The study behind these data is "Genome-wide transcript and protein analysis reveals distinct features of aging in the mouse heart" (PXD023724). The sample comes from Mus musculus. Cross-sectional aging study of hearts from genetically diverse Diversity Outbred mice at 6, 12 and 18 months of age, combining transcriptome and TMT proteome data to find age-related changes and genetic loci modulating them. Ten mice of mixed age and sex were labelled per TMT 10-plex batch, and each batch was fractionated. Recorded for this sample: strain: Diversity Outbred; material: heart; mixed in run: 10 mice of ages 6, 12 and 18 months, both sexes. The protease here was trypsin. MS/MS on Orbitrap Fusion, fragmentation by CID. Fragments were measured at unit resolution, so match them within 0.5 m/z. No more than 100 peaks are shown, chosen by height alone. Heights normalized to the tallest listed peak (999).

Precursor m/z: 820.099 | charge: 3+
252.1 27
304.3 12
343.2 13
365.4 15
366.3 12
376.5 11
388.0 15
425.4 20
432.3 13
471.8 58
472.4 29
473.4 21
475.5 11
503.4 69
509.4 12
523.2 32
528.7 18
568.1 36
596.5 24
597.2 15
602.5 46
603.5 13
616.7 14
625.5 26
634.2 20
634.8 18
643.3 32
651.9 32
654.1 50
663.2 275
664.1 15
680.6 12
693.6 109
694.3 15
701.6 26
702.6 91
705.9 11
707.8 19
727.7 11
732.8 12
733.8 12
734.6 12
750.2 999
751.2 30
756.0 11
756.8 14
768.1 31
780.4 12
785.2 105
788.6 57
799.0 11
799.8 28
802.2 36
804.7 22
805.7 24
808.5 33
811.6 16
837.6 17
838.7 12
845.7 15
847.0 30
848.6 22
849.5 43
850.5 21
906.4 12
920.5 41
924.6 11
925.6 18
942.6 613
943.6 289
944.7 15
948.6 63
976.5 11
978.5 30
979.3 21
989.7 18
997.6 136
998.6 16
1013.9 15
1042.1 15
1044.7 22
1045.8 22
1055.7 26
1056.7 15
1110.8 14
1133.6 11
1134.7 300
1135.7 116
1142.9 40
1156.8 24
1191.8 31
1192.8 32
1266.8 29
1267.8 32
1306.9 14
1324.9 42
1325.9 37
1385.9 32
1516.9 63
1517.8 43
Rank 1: [TMT6plex]-AFNTEGVGEPATIPGSVVAQER (firm, 99%)
PTMs: a TMT 6/10/11-plex tag on the N-terminus
Calculated mass: 2457.2703 Da
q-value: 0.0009
From protein: Titin (Ttn, A2ASS6)
Measured neutral mass: 2457.275 Da
Termini: one end was not made by the enzyme
Identified fragments: [(503.4, "y4"), (602.5, "y5"), (603.5, "y5 M+1"), (651.9, "b11++"), (654.1, "y13-H2O++"), (663.2, "y13++"), (693.6, "b12-H2O++"), (701.6, "y6"), (702.6, "b12++"), (750.2, "b13-H2O++"), (788.6, "y7"), (805.7, "y16++"), (849.5, "b6"), (850.5, "b6 M+1"), (942.6, "y9"), (943.6, "y9 M+1"), (948.6, "b7"), (978.5, "b18++"), (1055.7, "y10"), (1056.7, "y10 M+1"), (1134.7, "b9"), (1135.7, "b9 M+1"), (1142.9, "b21++"), (1156.8, "y11"), (1324.9, "y13"), (1325.9, "y13 M+1"), (1385.9, "b12-H2O"), (1516.9, "b13"), (1517.8, "b13 M+1")]